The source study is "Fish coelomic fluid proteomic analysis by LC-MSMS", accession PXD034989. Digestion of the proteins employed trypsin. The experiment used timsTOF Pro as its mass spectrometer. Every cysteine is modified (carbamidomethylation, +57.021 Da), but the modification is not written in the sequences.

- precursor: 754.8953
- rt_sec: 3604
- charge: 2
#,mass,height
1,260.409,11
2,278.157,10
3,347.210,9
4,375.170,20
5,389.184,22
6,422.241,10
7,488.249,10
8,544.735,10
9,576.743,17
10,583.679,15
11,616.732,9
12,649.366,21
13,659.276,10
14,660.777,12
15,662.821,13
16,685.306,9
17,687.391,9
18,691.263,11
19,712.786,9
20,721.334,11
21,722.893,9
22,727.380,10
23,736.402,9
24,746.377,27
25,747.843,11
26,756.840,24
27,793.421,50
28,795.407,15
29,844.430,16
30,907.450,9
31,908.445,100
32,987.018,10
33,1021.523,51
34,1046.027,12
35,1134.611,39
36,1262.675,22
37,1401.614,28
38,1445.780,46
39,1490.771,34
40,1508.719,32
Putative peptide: VM[Oxidation]QLLDGSINQFK (confidence 99%)
Modified residues: oxidation on M2
Molecular formula: C66H109N17O21S
Error: +3.7 ppm
Share of listed intensity explained: 49%
Observed mass: 1507.776 Da
Fragment annotation: 375.170 b3; 389.184 internal M[Oxidation]QL; 422.241 y3; 488.249 b4; 649.366 y5; 722.893 parent-CH4SO^2; 736.402 y6; 746.377 parent-NH3^2; 793.421 y7; 908.445 y8; 1021.523 y9; 1134.611 y10; 1262.675 y11